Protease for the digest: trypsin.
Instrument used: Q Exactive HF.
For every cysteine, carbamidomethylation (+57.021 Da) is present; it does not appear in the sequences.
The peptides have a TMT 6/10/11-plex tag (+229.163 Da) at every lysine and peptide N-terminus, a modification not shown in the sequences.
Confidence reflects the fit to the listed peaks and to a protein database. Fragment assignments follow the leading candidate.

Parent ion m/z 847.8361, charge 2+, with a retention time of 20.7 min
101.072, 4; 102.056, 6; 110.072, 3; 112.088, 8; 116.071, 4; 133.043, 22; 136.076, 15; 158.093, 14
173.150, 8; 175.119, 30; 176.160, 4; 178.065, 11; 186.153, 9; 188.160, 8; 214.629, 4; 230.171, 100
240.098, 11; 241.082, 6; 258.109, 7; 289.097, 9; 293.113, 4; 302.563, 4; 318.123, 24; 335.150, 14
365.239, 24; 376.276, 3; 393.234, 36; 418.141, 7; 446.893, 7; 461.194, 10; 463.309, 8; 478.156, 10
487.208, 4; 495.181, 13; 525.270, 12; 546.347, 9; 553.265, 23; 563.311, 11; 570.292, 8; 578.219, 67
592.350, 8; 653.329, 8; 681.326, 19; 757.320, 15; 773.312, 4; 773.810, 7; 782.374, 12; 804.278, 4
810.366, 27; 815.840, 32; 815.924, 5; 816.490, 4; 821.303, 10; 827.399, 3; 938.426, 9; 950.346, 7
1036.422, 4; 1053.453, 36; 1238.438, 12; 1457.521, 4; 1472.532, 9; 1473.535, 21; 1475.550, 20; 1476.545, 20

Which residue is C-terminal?
Residue: arginine (R).

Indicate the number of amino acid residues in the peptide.
Residue count: 10.

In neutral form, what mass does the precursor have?
1693.658 Da. Working: subtract the proton mass 1.00728 from the m/z, then multiply by 2.

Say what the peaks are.
230.171 is intact tag | 578.219 is y4-64 | 1053.453 is b6 | 393.234 is b1 | 815.840 is prec-64(2+) | 175.119 is y1 | 810.366 is b4 | 318.123 is y2-17 | 365.239 is a1 | 553.265 is b2 | 133.043 is C(cam) immonium | 681.326 is b3 | 136.076 is Y immonium | 335.150 is y2 | 158.093 is y1-17 | 495.181 is y3 | 782.374 is a4 | 525.270 is a2 | 1238.438 is y9-64 | 478.156 is y3-17 | 821.303 is y6-64 | 938.426 is b5 | 653.329 is a3 | 112.088 is R-17 immonium | 950.346 is y7-64 | 418.141 is internal CQE | 102.056 is E immonium | 1036.422 is b6-17 | 101.072 is Q immonium

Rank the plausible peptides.
YCQEQDM(+15.99)CCR
Estimated confidence: almost certain, 99%
Could also be: -

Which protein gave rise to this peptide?
Tubulointerstitial nephritis antigen-like (Tinagl1, Q99JR5), residues 46 to 55.

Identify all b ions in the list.
b1, b2, b3, b4, b5 and b6.

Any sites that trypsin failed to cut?
None present.